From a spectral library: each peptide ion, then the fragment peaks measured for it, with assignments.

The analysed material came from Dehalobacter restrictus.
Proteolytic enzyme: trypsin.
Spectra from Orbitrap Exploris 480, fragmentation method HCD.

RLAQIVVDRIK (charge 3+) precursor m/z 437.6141
110.07=16
120.08=100
129.10=36 <y1-H2O+>
130.09=18 <y1-NH3+>
136.08=74
142.12=35
147.11=37 <y1+>
152.11=18
165.05=20
169.13=15
175.12=29
182.08=33
185.16=14
187.14=65
199.18=33
215.14=26
227.18=27
234.15=45
303.15=24
320.17=17
364.15=26
384.24=15
397.21=52
433.22=24
469.29=68 <b4+>
512.24=41
531.33=20 <y4+>
532.28=24
533.29=29
545.28=44
554.38=25 <a5+>
582.37=36 <b5+>
630.39=68 <y5+>
645.37=19
646.37=47
659.30=91
664.36=36
692.35=15
729.46=31 <y6+>
760.35=84
ID confidence: confident, 99%

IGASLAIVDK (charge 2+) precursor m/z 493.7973
120.08=9
129.10=9 <y1-H2O+>
130.09=7 <y1-NH3+>
143.12=16 <a2+>
147.11=15 <y1+>
157.13=9 <internal LA-CO>
171.11=67 <b2+>
175.12=7
185.13=10 <internal LA>
197.13=5
216.10=5 <internal GAS>
235.11=14
242.15=12 <b3+>
254.15=5 <internal ASL-H2O>
262.14=24 <y2+>
272.16=13 <internal ASL>
311.17=13 <b4-H2O+>
329.18=9 <b4+>
343.20=13 <y3-H2O+>
361.21=40 <y3+>
372.22=6
382.21=10
385.24=8 <internal SLAI>
400.22=26
424.26=7 <b5-H2O+>
453.21=4
456.28=6 <y4-H2O+>
474.29=24 <y4+>
485.31=6 <a6+>
499.29=5
513.30=16 <b6+>
545.33=33 <y5+>
612.37=5
637.33=4
658.41=17 <y6+>
724.36=10
745.45=28 <y7+>
816.48=23 <y8+>
855.50=5 <y9-H2O+>
873.50=100 <y9+>
ID confidence: confident, 99%

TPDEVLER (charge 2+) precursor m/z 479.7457
110.07=15
120.08=19
129.10=23
130.05=6
130.09=11
136.08=13
147.08=8
147.11=27
153.10=5
157.13=6
171.11=24 <a2+>
175.12=26 <y1+>
185.09=10 <internal PD-CO>
199.11=12 <b2+>
205.10=5
213.09=22 <internal PD>
245.08=5 <internal DE>
251.15=4
258.15=6
267.12=9
276.16=6
304.16=6 <y2+>
310.18=6
314.13=6 <b3+>
319.11=5
333.18=11
334.14=4
342.13=13 <internal PDE>
365.12=5
416.23=23
417.25=24 <y3+>
420.22=5 <y7-H2O++>
429.22=62 <y7++>
516.31=30 <y4+>
585.30=5
627.35=7 <y5-H2O+>
645.36=47 <y5+>
651.36=5
760.38=100 <y6+>
857.44=19 <y7+>
ID confidence: confident, 99%

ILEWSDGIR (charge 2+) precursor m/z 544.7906
110.07=17
120.08=13
129.10=14
130.07=6
136.08=11
143.12=11 <internal GI-CO>
147.11=8
159.09=8 <W immonium>
169.13=22
171.11=14 <internal GI>
175.12=27 <y1+>
199.18=81 <a2+>
201.12=11
215.14=9 <internal LE-CO>
227.18=35 <b2+>
243.13=10 <internal LE>
270.12=5
284.20=14
341.72=8
345.22=48 <y3+>
352.68=5
356.22=6 <b3+>
382.19=14
460.25=7 <y4+>
495.27=5
547.28=36 <y5+>
560.25=5
585.37=15
623.33=10
640.36=6
665.40=6
682.42=64
699.38=7
704.35=27
733.36=65 <y6+>
751.39=23
752.39=24
844.39=13 <y7-H2O+>
862.40=100 <y7+>
975.49=37 <y8+>
ID confidence: confident, 99%

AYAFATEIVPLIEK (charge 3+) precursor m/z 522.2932
110.07=8
120.08=31 <F immonium>
129.10=14 <y1-H2O+>
130.09=7 <y1-NH3+>
133.09=17
136.08=41 <Y immonium>
147.11=16 <y1+>
175.12=8
183.15=23 <internal PL-CO>
185.16=24 <internal IV-CO>
191.12=15 <internal AF-CO>
199.18=8 <internal LI-CO>
207.11=40 <a2+>
211.14=38 <internal PL>
213.16=11 <internal IV>
219.11=14 <internal AF>
227.18=7 <internal LI>
233.17=8
235.11=21 <b2+>
243.13=7 <internal EI>
251.12=7
258.14=12 <y2-H2O+>
276.16=15 <y2+>
279.12=11
300.19=17 <y5++>
306.14=14 <b3+>
324.23=16 <internal PLI>
389.24=25 <y3+>
441.75=8
453.21=6 <b4+>
453.27=13 <internal PLIE>
502.32=9 <y4+>
546.82=12
599.38=100 <y5+>
607.28=7 <b6-H2O+>
632.34=17
698.44=21 <y6+>
736.33=14 <b7-H2O+>
754.34=6 <b7+>
811.53=8 <y7+>
ID confidence: confident, 99%